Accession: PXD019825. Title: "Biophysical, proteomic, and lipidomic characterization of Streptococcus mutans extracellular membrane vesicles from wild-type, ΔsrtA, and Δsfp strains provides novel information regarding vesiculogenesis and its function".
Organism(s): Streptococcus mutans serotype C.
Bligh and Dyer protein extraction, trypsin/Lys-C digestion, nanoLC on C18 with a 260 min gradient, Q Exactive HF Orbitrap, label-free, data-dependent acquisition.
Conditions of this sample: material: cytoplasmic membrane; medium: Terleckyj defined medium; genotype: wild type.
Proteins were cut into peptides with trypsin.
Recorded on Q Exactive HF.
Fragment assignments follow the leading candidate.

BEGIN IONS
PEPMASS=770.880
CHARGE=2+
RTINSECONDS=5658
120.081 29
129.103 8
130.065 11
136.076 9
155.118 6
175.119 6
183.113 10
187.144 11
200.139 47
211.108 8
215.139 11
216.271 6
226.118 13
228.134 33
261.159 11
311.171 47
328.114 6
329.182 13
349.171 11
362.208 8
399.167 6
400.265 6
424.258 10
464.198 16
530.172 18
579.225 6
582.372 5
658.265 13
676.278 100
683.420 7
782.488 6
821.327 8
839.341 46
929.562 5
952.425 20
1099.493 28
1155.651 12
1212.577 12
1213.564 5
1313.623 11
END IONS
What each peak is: 349.171 y3 +SDK, 464.198 y4 +D, 579.225 y5 +D, 676.278 y6 +P, 839.341 y7 +Y, 952.425 y8 +L, 1099.493 y9 +F, 1212.577 y10 +L, 1313.623 y11 +T, 228.134 b2 +NL, 329.182 b3 +T, 129.103 y1-H2O, 658.265 y6-H2O, 821.327 y7-H2O, 211.108 b2-NH3, 311.171 b3-H2O, 424.258 b4-H2O, 200.139 a2, 187.144 int. LT-CO, 215.139 int. LT, 261.159 int. LF, 328.114 int. PDD, 362.208 int. TLF, 530.172 int. PDDSD, 120.081 F immonium, 136.076 Y immonium
Best candidate: NLTLFLYPDDSDK
Confidence: near certain, 99%
Mods: none | Calculated mass: 1539.7457 Da | Intensity explained: 84% | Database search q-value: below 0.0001 | Protein match: Alpha-1,4 glucan phosphorylase (glgP, A0AAX1K2T9) | Protein positions: 222-234 | Taxon: Streptococcus mutans | Order taken from the database: N1-L2, S11-K13